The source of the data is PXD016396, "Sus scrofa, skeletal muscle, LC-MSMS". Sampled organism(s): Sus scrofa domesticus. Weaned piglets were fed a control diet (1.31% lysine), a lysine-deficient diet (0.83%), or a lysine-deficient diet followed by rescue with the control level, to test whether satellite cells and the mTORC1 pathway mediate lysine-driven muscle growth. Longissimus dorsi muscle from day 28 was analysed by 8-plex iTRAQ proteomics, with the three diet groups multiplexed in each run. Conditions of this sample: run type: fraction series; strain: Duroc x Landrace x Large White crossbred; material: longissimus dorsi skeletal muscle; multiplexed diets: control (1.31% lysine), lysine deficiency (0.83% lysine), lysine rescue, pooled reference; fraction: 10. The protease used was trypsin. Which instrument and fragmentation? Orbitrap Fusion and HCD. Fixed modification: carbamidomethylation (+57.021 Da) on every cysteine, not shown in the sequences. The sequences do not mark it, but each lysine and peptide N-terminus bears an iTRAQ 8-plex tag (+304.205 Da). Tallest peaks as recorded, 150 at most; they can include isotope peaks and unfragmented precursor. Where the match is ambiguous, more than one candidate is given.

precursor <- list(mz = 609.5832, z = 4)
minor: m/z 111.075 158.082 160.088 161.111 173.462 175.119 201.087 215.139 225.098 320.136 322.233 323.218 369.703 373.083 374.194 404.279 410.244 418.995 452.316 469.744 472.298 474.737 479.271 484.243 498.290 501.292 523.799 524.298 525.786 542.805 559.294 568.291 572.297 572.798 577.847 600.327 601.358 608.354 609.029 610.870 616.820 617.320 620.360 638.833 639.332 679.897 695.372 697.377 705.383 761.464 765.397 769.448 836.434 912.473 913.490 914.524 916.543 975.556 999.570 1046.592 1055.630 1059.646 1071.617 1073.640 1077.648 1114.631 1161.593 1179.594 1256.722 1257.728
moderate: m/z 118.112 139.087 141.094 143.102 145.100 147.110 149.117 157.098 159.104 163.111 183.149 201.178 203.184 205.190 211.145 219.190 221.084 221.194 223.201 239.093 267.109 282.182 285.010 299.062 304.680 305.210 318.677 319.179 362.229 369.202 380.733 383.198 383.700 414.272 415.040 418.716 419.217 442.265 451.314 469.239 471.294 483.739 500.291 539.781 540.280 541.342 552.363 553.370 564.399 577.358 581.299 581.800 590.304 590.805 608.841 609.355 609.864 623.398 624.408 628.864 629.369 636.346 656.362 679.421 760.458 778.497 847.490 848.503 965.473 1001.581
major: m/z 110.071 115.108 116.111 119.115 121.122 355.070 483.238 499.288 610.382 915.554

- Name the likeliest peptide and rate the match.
  GHHEAELTPLAQSHATK
Conf.: confident

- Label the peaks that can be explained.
  451.314 (y1 +K), 552.363 (y2 +T), 623.398 (y3 +A), 760.458 (y4 +H), 380.733 (y4(2+)), 847.490 (y5 +S), 975.556 (y6 +Q), 1046.592 (y7 +A), 523.799 (y7(2+)), 1256.722 (y9 +PL), 628.864 (y9(2+)), 362.229 (b1 +G), 499.288 (b2 +H), 636.346 (b3 +H), 318.677 (b3(2+)), 765.397 (b4 +E), 383.198 (b4(2+)), 836.434 (b5 +A), 418.716 (b5(2+)), 965.473 (b6 +E), 483.238 (b6(2+)), 539.781 (b7(2+) +L), 1179.594 (b8 +T), 590.304 (b8(2+)), 638.833 (b9(2+) +P), 695.372 (b10(2+) +L), 559.294 (b13(3+) +AQS), 479.271 (y6-H2O(2+)), 620.360 (y9-NH3(2+)), 374.194 (b4-H2O(2+)), 1161.593 (b8-H2O), 581.299 (b8-H2O(2+)), 471.294 (a2), 183.149 (int PL-CO), 201.087 (int EA), 211.145 (int PL), 215.139 (int LT), 225.098 (int SH), 267.109 (int HE), 282.182 (int PLA), 110.071 (immonium H), 305.210 (tag ion), 115.108 (tag reporter), 116.111 (tag reporter), 118.112 (tag reporter), 119.115 (tag reporter), 121.122 (tag reporter), 111.075 (immonium H iso1), 319.179 (b3(2+) iso1), 383.700 (b4(2+) iso1), 419.217 (b5(2+) iso1), 452.316 (y1 iso1), 472.298 (a2 iso1), 483.739 (b6(2+) iso1), 484.243 (b6(2+) iso2), 500.291 (b2 iso1), 501.292 (b2 iso2), 524.298 (y7(2+) iso1), 540.280 (b7(2+) iso1), 553.370 (y2 iso1), 581.800 (b8-H2O(2+) iso1), 590.805 (b8(2+) iso1), 629.369 (y9(2+) iso1), 639.332 (b9(2+) iso1), 761.464 (y4 iso1), 1257.728 (y9 iso1)

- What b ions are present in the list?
  b1, b2, b3, b4, b5, b6, b7, b8, b9, b10 and b13.

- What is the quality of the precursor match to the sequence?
  m/z (calc) = 609.5867; error = -5.8 ppm.

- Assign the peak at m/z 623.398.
  The signal at m/z 623.398 corresponds to y3, namely the last 3 residues (ATK), charge 1+.

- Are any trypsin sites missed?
  Zero.